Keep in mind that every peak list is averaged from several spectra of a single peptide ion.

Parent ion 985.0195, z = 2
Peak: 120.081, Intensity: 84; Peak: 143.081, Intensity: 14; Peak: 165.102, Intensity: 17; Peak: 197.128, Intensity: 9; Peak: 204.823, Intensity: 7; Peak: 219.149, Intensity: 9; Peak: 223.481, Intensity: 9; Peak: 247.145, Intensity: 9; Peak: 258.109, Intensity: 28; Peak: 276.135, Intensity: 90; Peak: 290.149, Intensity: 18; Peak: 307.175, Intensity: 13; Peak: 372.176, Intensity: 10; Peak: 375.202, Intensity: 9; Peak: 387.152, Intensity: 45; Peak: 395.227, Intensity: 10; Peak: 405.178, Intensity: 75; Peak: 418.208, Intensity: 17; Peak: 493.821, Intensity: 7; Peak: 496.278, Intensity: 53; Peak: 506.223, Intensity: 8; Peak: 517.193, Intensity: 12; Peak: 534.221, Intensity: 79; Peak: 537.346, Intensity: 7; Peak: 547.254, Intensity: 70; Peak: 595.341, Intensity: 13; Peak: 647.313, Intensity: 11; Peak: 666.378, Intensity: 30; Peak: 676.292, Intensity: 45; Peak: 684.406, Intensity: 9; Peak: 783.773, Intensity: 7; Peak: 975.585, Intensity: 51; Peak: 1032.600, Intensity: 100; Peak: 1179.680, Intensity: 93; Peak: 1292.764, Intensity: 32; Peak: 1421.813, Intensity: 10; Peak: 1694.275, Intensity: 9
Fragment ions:
1032.600 → y10
1179.680 → y11
276.135 → internal FQ
120.081 → imm(F)
496.278 → y4
975.585 → y9
1292.764 → y12
666.378 → y6
595.341 → y5
395.227 → y3
1421.813 → y13
247.145 → b2
375.202 → b3
197.128 → internal PV
219.149 → a2
ID: VFQE[Carboxy]EIFGPVLAVTTFK
Confidence: 0.75
Alternatives: VFQEE[Carboxy]IFGPVLAVTTFK, probability 0.25
The peaks do not settle the modification site.
From protein: Aldehyde dehydrogenase B (aldB, P37685) | Location: 404-420 | Taxon: Escherichia coli

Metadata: Source organism: Escherichia coli. Fragmentation by HCD.